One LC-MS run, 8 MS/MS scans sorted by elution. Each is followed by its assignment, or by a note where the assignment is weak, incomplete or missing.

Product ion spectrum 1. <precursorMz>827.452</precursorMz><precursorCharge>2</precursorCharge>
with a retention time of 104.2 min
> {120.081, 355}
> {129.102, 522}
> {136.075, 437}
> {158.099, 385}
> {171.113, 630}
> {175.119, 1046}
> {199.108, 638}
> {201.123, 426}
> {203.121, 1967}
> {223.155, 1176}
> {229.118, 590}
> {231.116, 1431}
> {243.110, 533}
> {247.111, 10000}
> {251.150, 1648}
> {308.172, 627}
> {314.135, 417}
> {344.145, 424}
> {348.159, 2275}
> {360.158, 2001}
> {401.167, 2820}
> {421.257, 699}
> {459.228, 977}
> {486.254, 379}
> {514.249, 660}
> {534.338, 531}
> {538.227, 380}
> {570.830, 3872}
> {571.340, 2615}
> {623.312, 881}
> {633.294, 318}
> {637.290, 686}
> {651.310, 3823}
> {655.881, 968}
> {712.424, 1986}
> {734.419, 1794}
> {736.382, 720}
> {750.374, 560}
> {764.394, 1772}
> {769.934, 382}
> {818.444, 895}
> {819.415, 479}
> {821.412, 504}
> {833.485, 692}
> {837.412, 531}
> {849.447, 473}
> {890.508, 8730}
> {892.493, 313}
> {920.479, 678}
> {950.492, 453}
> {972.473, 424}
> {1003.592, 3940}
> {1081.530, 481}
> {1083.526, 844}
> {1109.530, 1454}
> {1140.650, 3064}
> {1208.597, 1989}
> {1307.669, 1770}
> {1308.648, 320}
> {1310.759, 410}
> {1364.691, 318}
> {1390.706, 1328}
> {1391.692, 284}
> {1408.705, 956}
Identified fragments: 890.508 [y8], 1003.592 [y9], 570.830 [y10++], 651.310 [b6], 1140.650 [y10], 401.167 [b4], 712.424 [y13++], 734.419 [y6], 764.394 [b7], 251.150 [internal IH], 223.155 [internal IH-CO], 175.119 [y1], 655.881 [y12++], 818.444 [precursor-H2O++], 623.312 [a6], 421.257 [internal IGIH], 833.485 [y7], 920.479 [b9], 514.249 [b5], 171.113 [internal IG], 308.172 [internal GIH], 229.118 [internal DI], 821.412 [b8], 136.075 [imm(Y)], 201.123 [internal DI-CO], 344.145 [b3], 1310.759 [y12], 769.934 [y14++], 486.254 [a5], 633.294 [b6-H2O], 892.493 [a9]
Interpretation: DDIGIHIGVYPSVLR
Chance of being right: 99%
Next best: none
Formula: C75H120N20O22
Bonds covered: 10 of 14
Source protein: Tripeptidyl-peptidase 1 (NEMVEDRAFT_v1g242624, A7S3J9)
Cleavage: one end was not made by the enzyme
Residues whose order the peaks leave open: Y10-L14

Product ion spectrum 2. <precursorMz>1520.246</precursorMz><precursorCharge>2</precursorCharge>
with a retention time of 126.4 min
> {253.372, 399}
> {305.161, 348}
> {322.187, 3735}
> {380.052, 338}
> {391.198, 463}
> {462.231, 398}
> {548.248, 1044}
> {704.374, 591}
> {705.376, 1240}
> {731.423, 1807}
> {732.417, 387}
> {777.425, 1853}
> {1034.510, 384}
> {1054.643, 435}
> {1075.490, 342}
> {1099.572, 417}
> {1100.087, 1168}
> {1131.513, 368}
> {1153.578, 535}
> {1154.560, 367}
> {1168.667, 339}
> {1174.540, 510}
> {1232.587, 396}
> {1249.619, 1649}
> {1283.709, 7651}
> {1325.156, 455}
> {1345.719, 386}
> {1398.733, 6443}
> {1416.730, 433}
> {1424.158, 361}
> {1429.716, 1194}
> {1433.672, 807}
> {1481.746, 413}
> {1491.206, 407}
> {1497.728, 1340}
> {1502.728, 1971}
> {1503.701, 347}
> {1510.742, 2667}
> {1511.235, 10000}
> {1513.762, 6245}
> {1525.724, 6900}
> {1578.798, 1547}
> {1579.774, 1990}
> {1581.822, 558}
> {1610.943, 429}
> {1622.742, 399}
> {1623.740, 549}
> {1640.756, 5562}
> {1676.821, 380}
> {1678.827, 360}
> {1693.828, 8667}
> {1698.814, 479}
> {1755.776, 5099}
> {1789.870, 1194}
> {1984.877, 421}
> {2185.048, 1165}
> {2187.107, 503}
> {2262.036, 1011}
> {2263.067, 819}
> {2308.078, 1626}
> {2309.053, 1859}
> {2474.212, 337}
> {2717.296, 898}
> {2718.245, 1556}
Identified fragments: 1511.235 [precursor-NH3++], 1283.709 [b11], 1525.724 [y12], 1398.733 [b12], 1513.762 [b13], 1640.756 [y13], 1755.776 [y14], 322.187 [y2], 1510.742 [precursor-H2O++], 777.425 [y6], 731.423 [b6], 1249.619 [y10], 2308.078 [y19], 1429.716 [y24-NH3++], 1789.870 [b15], 548.248 [y4-NH3], 2262.036 [b19], 2717.296 [b23], 1623.740 [y13-NH3], 391.198 [b3], 1054.643 [b9], 1984.877 [y16], 1622.742 [y13-H2O], 462.231 [b4], 1232.587 [y20++], 1034.510 [y8], 1424.158 [b24-NH3++], 305.161 [y2-NH3], 1168.667 [b10], 2474.212 [b21]
Interpretation: YLNAIRPLINDDDFENTQELVNEFR at M+1
Chance of being right: 99%
Next best: none
Formula: C134H204N36O45
Bonds covered: 14 of 24
Source protein: Choline/carnitine acyltransferase domain-containing protein (NEMVEDRAFT_v1g95805, A7RW65)
Residues whose order the peaks leave open: Y1-N3, P7-I9, F14-E15, N16-T17, Q18-E19, L20-V21, N22-E23, F24-R25

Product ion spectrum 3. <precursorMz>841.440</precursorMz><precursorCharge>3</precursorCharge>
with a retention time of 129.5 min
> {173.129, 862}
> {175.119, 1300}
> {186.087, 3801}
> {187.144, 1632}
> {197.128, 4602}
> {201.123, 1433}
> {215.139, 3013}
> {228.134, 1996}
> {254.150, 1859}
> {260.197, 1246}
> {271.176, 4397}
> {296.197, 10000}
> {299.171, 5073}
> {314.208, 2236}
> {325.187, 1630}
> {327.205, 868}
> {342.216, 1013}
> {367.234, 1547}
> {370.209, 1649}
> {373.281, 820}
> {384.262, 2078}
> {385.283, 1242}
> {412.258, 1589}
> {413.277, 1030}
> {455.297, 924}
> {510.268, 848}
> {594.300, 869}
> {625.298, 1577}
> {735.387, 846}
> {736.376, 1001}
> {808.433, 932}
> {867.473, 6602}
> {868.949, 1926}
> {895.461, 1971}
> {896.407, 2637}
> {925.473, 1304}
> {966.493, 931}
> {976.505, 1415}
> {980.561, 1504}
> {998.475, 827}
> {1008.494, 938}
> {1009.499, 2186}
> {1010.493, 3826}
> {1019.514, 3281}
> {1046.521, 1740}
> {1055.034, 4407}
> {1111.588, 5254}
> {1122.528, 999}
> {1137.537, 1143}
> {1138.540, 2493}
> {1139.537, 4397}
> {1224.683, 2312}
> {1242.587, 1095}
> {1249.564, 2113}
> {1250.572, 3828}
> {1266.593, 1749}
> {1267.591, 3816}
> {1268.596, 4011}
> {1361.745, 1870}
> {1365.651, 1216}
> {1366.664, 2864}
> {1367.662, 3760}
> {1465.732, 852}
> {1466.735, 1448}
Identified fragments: 867.473 [y7], 1111.588 [y9], 299.171 [b4], 1055.034 [y19++], 271.176 [a4], 186.087 [b3], 1019.514 [y18++], 1224.683 [y10], 384.262 [a5], 1361.745 [y11], 1046.521 [y19-NH3++], 412.258 [b5], 980.561 [y8], 925.473 [y16++], 175.119 [y1], 510.268 [y4]
Interpretation: GGALLASTNGPGYHIMIPFITSFR at M+2
Chance of being right: 99%
Next best: none
Formula: C116H178N30O31S
Bonds covered: 12 of 23
Source protein: Band 7 domain-containing protein (NEMVEDRAFT_v1g140391, A7T0H4)
Residues whose order the peaks leave open: G1-A3, S7-T8, N9-Y13, P18-I20, T21-F23

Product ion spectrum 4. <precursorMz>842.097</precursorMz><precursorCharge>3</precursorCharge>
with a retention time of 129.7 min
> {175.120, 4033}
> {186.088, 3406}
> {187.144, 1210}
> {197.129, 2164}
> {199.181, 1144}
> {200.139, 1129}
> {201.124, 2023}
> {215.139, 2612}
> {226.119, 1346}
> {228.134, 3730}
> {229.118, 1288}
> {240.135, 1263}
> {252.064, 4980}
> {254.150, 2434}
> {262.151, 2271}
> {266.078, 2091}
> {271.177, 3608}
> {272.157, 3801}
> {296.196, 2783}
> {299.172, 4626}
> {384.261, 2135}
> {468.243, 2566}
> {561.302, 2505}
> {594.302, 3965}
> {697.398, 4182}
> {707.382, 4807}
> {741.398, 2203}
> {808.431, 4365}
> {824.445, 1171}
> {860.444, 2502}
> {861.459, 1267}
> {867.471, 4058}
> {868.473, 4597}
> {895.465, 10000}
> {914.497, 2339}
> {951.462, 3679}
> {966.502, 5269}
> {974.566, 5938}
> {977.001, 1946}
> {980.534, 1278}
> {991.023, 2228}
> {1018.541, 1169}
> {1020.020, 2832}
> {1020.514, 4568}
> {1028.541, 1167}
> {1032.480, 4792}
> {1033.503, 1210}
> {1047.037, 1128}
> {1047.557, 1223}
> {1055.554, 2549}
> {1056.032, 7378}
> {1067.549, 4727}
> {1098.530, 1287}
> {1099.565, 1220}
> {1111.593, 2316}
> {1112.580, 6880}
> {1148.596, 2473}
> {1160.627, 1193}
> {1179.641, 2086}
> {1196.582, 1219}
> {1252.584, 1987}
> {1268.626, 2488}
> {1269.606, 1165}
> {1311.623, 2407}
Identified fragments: 895.465 [y8], 966.502 [y9], 707.382 [y6], 1067.549 [y10], 808.431 [y7], 175.120 [y1], 594.302 [y5], 272.157 [b3], 468.243 [internal PAAID], 860.444 [b8], 254.150 [b3-H2O], 1311.623 [y12], 262.151 [y2], 741.398 [b7-H2O], 240.135 [internal PAA], 1099.565 [b11], 1196.582 [y11], 1028.541 [b10]
Interpretation: TGIIC(cam)TITPAAIDETASTLNFASR at M+1
Chance of being right: 99%
Next best: none
Formula: C108H179N29O38S
Bonds covered: 14 of 23
Source protein: Centromere-associated protein E (NEMVEDRAFT_v1g194682, A7SY31)
Residues whose order the peaks leave open: T1-I3, I4-T8, P9-A10, N20-A22

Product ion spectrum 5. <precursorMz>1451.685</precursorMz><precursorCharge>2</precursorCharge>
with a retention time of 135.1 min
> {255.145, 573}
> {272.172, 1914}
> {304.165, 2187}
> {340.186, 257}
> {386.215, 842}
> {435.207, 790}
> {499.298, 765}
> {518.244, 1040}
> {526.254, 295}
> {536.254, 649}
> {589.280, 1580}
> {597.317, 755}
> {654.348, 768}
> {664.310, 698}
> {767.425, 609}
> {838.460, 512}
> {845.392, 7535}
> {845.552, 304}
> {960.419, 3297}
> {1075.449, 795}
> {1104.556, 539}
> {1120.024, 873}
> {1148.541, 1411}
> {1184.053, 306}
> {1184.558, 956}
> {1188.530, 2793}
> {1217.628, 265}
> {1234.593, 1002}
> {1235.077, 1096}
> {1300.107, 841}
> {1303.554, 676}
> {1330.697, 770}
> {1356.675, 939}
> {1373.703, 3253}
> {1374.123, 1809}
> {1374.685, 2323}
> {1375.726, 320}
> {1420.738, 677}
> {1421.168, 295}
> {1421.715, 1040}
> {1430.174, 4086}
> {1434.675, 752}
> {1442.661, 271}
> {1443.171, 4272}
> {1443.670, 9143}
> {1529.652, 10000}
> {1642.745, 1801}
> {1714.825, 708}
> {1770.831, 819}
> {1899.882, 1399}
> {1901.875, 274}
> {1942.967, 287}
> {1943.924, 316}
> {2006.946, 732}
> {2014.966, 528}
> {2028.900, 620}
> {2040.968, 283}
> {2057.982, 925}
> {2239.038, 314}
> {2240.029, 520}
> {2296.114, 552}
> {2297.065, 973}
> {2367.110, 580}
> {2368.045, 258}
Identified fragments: 1529.652 [y13], 1443.670 [precursor-NH3++ 13C], 845.392 [y7], 1443.171 [precursor-NH3++], 960.419 [y8], 1373.703 [b12], 1188.530 [y10], 304.165 [b2], 272.172 [y2], 1642.745 [y14], 589.280 [b5-H2O], 1148.541 [y20++], 1899.882 [y16], 518.244 [b4-H2O], 1234.593 [y22++], 1356.675 [b12-NH3], 2057.982 [b18], 1120.024 [y19++], 386.215 [y3], 1300.107 [y23++], 1770.831 [y15], 1075.449 [y9], 435.207 [b3], 499.298 [y4], 1714.825 [b15], 664.310 [b6], 1303.554 [y11], 536.254 [b4], 2028.900 [y17], 2367.110 [y21], 255.145 [y2-NH3], 2296.114 [y20], 2240.029 [y19 13C], 2239.038 [y19], 1184.053 [y21++], 1942.967 [b17], 2040.968 [b18-NH3], 1442.661 [precursor-H2O++], 340.186 [internal PLE]
Interpretation: (carb)-LFMTAGPLEEKLPEDIDDGC(cam)EINPR
Chance of being right: 70%
Next best: none

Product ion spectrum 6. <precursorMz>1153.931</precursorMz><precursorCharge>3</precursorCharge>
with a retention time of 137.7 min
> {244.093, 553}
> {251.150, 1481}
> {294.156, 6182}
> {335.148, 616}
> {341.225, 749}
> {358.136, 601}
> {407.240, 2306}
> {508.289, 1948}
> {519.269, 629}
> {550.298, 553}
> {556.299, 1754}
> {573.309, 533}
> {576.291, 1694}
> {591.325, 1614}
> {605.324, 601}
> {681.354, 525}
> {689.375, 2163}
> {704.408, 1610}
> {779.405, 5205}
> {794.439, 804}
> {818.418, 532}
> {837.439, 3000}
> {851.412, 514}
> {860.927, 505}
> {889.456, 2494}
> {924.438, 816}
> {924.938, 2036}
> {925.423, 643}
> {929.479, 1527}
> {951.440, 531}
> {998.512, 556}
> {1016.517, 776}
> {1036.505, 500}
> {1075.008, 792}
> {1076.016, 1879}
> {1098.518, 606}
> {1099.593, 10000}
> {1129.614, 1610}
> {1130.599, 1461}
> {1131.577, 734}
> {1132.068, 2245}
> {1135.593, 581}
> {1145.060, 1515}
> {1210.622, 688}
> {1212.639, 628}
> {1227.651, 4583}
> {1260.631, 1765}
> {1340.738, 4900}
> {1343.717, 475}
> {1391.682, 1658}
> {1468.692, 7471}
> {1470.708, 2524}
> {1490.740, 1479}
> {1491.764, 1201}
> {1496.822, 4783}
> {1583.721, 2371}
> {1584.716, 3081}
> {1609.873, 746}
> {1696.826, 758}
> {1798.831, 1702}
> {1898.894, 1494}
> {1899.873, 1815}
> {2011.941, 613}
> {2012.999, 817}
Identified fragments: 1099.593 [y10], 1340.738 [y12], 1496.822 [y14], 1227.651 [y11], 889.456 [y8], 689.375 [y6], 924.938 [b17++], 1260.631 [b12], 556.299 [b11-H2O++], 576.291 [y5], 1391.682 [b13], 1129.614 [b11], 929.479 [b9], 1490.740 [b14], 1016.517 [b10], 341.225 [b3], 1210.622 [y11-NH3], 519.269 [y4], 1212.639 [y22-H2O++], 335.148 [y2], 605.324 [y11-H2O++], 998.512 [b10-H2O], 550.298 [y10++], 818.418 [y7], 851.412 [b16-H2O++]
Interpretation: ALRPTTSMASIMMVNN(deam)EIGVIQPIAELGALC(cam)R at M+2
Chance of being right: 35%
Next best: ALRPTTSMASIMMVN(deam)NEIGVIQPIAELGALC(cam)R at M+2 (prob. 35%); ALRPTTSMASIMMVNNEIGVIQPIAELGALC(cam)R at M+3 (prob. 20%)
Source protein: cysteine desulfurase (NEMVEDRAFT_v1g174585, A7SUT0)

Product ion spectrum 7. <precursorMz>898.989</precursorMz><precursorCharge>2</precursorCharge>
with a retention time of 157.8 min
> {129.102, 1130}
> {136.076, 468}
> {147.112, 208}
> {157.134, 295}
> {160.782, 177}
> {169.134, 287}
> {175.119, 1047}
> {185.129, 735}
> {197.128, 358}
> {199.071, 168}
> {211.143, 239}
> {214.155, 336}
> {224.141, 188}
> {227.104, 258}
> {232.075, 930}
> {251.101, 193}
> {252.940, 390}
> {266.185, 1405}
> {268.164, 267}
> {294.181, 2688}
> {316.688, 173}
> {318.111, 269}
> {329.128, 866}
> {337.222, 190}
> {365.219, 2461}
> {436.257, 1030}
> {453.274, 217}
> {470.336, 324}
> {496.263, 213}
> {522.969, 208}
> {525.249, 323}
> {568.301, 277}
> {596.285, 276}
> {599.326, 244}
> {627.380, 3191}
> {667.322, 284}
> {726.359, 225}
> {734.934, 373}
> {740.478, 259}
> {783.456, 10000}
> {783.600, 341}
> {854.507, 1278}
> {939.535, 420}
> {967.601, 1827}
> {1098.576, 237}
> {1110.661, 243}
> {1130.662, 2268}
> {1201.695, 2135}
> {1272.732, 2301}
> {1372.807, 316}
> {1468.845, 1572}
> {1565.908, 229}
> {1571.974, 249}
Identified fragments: 783.456 [y14++], 627.380 [y5], 294.181 [internal PPV], 365.219 [internal PPVA], 1272.732 [y11], 1130.662 [y9], 1201.695 [y10], 967.601 [y8], 1468.845 [y13], 854.507 [y7], 175.119 [y1], 436.257 [internal PPVAA], 232.075 [b2], 329.128 [b3], 136.076 [imm(Y)], 734.934 [y13++], 197.128 [internal PV], 525.249 [b5], 169.134 [internal PV-CO], 667.322 [b7], 596.285 [b6], 268.164 [internal PVA], 227.104 [internal PE], 211.143 [internal IP], 1565.908 [y14], 453.274 [internal IPEI]
Interpretation: (carb)-GMPPVAAYLNIPEIIR
Chance of being right: 85%
Next best: none
Formula: C82H133N21O22S
Bonds covered: 9 of 15
Residues whose order the peaks leave open: G1-M2, P4-V5, N10-I11, P12-I15

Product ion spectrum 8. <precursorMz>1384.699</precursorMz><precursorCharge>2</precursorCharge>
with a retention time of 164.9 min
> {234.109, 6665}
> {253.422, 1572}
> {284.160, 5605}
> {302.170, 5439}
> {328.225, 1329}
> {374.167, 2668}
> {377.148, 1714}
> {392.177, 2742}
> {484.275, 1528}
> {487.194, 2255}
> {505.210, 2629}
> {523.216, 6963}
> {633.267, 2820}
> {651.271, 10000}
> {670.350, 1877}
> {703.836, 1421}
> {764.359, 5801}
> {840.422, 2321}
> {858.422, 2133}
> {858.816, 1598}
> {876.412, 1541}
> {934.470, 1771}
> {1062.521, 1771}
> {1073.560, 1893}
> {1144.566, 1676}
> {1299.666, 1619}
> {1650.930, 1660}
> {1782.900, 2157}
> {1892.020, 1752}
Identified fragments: 651.271 [y7], 523.216 [y5], 234.109 [y2], 764.359 [y8], 284.160 [b3-H2O], 302.170 [b3], 633.267 [y7-H2O], 392.177 [y4], 374.167 [y4-H2O], 505.210 [y5-H2O], 858.422 [b9-H2O], 670.350 [b7-H2O], 934.470 [y10], 1062.521 [y11], 377.148 [internal MGTS], 1299.666 [b13], 328.225 [internal TLI]
Interpretation: STLITDGSTPVNLFSTAQGLIGAMGTSQ at M+1
Chance of being right: 90%
Next best: none
Formula: C118H195N31O43S
Bonds covered: 9 of 27
Residues whose order the peaks leave open: S1-L3, I4-L13, F14-A17, G19-L20, G22-A23, G25-T26, S27-Q28

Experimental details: Organism of origin: Nematostella vectensis. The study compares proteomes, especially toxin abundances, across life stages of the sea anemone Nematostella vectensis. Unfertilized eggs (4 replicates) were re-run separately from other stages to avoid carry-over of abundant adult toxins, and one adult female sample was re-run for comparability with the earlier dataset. Digestion: trypsin. Fragment spectra were generated by HCD and measured on Q Exactive.